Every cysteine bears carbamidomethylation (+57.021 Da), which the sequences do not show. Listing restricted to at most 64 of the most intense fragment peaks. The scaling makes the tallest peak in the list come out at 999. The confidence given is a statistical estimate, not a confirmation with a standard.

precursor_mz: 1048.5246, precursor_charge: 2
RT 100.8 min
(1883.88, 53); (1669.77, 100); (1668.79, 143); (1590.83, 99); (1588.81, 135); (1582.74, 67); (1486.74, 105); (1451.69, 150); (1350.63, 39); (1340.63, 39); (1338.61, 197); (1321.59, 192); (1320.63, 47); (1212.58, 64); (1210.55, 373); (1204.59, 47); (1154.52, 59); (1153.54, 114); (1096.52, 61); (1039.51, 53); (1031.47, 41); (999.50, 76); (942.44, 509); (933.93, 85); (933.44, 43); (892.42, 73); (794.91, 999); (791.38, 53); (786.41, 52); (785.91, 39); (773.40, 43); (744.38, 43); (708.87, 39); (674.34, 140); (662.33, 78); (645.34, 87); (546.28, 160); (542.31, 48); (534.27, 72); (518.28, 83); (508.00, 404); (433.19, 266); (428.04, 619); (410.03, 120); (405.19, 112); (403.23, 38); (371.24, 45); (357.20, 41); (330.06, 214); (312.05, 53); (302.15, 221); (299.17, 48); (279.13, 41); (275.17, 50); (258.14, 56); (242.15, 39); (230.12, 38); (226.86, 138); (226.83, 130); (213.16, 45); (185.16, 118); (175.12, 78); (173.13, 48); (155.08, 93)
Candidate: VIPGFMIQGGGFTEQMQQK
Reliability: 0.99
Monoisotopic mass: 2095.0231 Da
Explained intensity: 43%
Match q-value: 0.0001
Source protein: Peptidyl-prolyl cis-trans isomerase A (ppiA, P0AFL5)
Protein positions: 73-91
Neutral mass: 2095.035 Da
Residues the ladder does not order: V1-I2, P3-F5, Q18-K19
Peak assignments:
| m/z | ion |
|---|---|
| 942.44 | y17²⁺ |
| 1210.55 | y11 |
| 433.19 | int PGFM |
| 302.15 | int PGF |
| 1338.61 | y12 |
| 1321.59 | y12-NH3 |
| 546.28 | int PGFMI |
| 1451.69 | y13 |
| 674.34 | int PGFMIQ |
| 185.16 | a2 |
| 1153.54 | y10 |
| 645.34 | b6 |
| 933.93 | y17-NH3²⁺ |
| 662.33 | y5 |
| 892.42 | y7 |
| 534.27 | y4 |
| 1582.74 | y14 |
| 1096.52 | y9 |
| 258.14 | y2-NH3 |
| 1883.88 | y17 |
| 1039.51 | y8 |
| 791.38 | y6 |
| 275.17 | y2 |
| 299.17 | int IQG |
| 213.16 | b2 |
| 933.44 | y17-H2O²⁺ |
| 403.23 | y3 |

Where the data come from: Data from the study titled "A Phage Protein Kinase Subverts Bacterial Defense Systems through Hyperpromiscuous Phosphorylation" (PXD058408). Biological source: Escherichia coli. Sample details: material: cells. Digestion: trypsin. Fragment ions were generated by HCD.